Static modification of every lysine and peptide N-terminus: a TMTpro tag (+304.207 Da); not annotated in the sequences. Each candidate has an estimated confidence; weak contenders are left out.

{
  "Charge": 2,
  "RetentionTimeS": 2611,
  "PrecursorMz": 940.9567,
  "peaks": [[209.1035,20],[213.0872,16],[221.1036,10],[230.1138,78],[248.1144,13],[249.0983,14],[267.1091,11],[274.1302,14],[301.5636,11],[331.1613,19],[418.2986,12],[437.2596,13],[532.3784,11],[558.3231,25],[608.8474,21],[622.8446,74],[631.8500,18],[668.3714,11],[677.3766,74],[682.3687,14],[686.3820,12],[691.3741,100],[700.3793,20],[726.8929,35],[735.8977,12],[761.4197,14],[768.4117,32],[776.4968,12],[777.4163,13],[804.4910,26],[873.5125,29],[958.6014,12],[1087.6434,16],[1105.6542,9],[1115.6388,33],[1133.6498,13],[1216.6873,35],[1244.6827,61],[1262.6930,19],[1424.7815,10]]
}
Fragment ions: y_2 +PN 230.1138; y_3 +T 331.1613; b_1 +L 418.2986; b_4 +RTE 804.4910; y_2-NH3 213.0872; b_5-H3PO4 873.5125; b_7-H3PO4 1115.6388; b_7-H3PO4²⁺ 558.3231; b_8-H3PO4 1244.6827; b_8-H3PO4²⁺ 622.8446; b_9-H3PO4²⁺ 691.3741; b_10-H3PO4²⁺ 726.8929; b_11-H3PO4²⁺ 777.4163; a_4 776.4968; internal HA 209.1035; internal EH-H2O 249.0983; internal EH 267.1091
Likeliest peptide: LRTES(ph)IEEHATPN (confidence 70%) / LRTESIEEHAT(ph)PN (confidence 30%)
Positional isomers that this scan does not fully resolve.
Source protein: DmX-like protein 2 (Dmxl2, Q8BPN8)
Neutral mass: 1879.899 Da

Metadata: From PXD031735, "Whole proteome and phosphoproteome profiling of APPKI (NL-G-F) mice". Taxon: Mus musculus. Sample conditions: material: brain. enzyme=trypsin. Spectra were acquired by HCD fragmentation; the instrument was Q Exactive HF.